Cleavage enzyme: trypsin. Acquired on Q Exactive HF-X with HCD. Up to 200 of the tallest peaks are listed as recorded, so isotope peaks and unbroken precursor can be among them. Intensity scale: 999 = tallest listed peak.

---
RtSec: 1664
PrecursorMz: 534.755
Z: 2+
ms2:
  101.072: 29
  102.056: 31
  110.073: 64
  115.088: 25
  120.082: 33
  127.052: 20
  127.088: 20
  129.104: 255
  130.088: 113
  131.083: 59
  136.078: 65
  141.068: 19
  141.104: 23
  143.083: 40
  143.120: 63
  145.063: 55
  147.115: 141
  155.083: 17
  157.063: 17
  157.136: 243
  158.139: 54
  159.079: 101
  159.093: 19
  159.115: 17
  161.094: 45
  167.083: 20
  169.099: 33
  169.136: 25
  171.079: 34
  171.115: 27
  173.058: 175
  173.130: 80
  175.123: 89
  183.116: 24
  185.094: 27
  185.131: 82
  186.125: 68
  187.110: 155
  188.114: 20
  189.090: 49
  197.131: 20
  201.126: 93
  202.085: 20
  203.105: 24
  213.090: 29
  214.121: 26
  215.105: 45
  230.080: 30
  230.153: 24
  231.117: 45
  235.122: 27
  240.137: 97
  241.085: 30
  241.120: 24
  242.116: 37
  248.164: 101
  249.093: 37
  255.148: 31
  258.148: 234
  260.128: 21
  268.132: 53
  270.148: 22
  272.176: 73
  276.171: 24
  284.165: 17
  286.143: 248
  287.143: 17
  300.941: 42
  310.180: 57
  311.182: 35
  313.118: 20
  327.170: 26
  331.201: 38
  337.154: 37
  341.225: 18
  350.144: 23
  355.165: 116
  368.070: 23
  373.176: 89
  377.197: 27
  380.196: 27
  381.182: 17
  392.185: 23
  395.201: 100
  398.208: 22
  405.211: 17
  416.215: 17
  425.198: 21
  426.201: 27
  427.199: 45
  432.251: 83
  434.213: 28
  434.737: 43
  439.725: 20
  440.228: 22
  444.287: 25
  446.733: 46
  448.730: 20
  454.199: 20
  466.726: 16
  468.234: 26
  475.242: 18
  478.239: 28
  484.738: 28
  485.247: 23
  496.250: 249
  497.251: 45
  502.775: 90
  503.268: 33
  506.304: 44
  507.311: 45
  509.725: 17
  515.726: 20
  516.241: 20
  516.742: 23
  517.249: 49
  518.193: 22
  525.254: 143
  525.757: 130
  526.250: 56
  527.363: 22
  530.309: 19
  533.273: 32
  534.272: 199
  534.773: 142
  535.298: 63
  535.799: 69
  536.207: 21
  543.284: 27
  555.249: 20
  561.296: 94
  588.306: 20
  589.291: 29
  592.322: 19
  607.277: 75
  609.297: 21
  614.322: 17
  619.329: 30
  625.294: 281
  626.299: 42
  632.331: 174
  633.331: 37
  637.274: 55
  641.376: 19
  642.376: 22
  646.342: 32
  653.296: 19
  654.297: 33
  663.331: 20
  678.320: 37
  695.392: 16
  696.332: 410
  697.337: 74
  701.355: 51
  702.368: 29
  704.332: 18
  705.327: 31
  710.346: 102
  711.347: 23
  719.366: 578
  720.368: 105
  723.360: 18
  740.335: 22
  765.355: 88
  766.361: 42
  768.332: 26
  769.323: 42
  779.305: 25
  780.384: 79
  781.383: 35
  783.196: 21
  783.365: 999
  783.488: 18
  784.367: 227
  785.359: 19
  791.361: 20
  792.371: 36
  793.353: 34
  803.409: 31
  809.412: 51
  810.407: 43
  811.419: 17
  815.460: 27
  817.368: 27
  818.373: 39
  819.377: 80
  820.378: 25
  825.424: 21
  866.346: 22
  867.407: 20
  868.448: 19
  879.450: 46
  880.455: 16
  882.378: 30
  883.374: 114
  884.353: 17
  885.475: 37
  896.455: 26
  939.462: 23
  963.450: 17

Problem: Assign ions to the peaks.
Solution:
mz,ion
147.12,y1
248.16,y2
395.20,y3
496.25,y4
625.29,y5
696.33,y6
783.37,y7
392.19,y7²⁺
896.46,y8
448.73,y8²⁺
173.06,b2
286.14,b3
373.18,b4
129.10,y1-H2O
130.09,y1-NH3
230.15,y2-H2O
331.20,y3-CH4SO
432.25,y4-CH4SO
478.24,y4-H2O
561.30,y5-CH4SO
632.33,y6-CH4SO
678.32,y6-H2O
719.37,y7-CH4SO
765.36,y7-H2O
439.73,y8-H2O²⁺
468.23,y9-H2O²⁺
268.13,b3-H2O
355.17,b4-H2O
426.20,b5-H2O
555.25,b6-H2O
145.06,a2
258.15,a3
143.12,int. GL-CO
171.12,int. GL
173.13,int. LS-CO
183.12,int. LS-H2O
201.13,int. LS
249.09,int. TM[Oxidation]
350.14,int. TM[Oxidation]T
102.06,immonium E
287.14,b3 M+1
497.25,y4 M+1
626.30,y5 M+1
633.33,y6-CH4SO M+1
697.34,y6 M+1
720.37,y7-CH4SO M+1
766.36,y7-H2O M+1
784.37,y7 M+1

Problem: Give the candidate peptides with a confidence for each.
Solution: DGLSAETM[Oxidation]TK, confident
Another precursor seems to contribute: TGTVTM[Oxidation]DVTK, charge 2, m/z 534.77; its peaks: b2 159.08, b3 260.13, y5 609.30, y6 710.35, y7 809.41